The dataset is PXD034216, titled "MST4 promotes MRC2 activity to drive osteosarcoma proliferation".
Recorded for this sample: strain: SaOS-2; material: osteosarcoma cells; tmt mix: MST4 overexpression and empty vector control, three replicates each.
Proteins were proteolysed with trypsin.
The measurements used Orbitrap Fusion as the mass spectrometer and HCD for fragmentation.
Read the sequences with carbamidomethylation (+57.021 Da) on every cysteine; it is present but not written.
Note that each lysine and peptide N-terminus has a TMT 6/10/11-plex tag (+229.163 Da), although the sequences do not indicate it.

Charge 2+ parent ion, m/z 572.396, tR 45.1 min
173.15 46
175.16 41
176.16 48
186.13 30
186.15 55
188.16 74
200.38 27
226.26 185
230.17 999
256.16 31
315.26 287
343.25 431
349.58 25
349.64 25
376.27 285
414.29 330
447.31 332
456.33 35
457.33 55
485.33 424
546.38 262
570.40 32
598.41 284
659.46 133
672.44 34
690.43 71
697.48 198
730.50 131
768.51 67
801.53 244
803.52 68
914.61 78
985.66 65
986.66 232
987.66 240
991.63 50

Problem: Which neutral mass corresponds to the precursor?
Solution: It is 1142.777 Da, since (m/z − 1.00728) × 2 gives that value.

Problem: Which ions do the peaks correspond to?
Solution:
* 230.17 = intact tag
* 256.16 = internal AAI
* 315.26 = a(1)
* 343.25 = b(1)
* 376.27 = y(1)
* 414.29 = b(2)
* 447.31 = y(2)
* 457.33 = a(3)
* 485.33 = b(3)
* 546.38 = y(3)
* 598.41 = b(4)
* 659.46 = y(4)
* 697.48 = b(5)
* 730.50 = y(5)
* 768.51 = b(6)
* 801.53 = y(6)

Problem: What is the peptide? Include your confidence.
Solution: LAAIVAK
Posterior probability: 0.99

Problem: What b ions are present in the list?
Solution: b1, b2, b3, b4, b5 and b6.